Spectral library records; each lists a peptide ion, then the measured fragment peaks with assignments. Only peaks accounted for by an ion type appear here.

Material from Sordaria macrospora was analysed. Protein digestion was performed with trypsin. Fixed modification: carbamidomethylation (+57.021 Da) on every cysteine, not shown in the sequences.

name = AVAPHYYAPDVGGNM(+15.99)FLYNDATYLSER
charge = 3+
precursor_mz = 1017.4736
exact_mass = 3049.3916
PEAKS
213.086|0.02 PD internal
229.093|0.01 GGN internal
235.118|0.04 PH internal
262.086|0.02 NM(+15.99) internal
304.161|0.03 y2
319.107|0.02 GNM(+15.99) internal
376.128|0.03 GGNM(+15.99) internal
391.193|0.16 y3
398.182|0.01 PHY internal
408.193|0.02 M(+15.99)FL internal
476.259|0.02 b5
504.278|0.10 y4
540.242|0.01 PDVGGN internal
611.325|0.03 a6
632.282|0.07 PHYYA internal
639.321|0.07 b6
667.342|0.15 y5
768.393|0.10 y6
771.337|0.02 b15-H2O++
802.388|0.13 b7
839.427|0.23 y7
873.424|0.31 b8
937.437|0.01 y8-NH3
954.451|0.19 y8
1051.465|0.05 y9-NH3
1068.492|0.54 y9
1085.504|0.16 b10
1184.574|0.18 b11
1213.543|0.05 y10-H2O
1231.556|1.00 y10
1241.590|0.06 b12
1298.600|0.08 b13
1327.601|0.03 y11-NH3
1344.639|0.38 y11
1412.650|0.05 b14
1474.688|0.01 y12-NH3
1491.703|0.25 y12
1559.697|0.28 b15
Chance of being right: 99%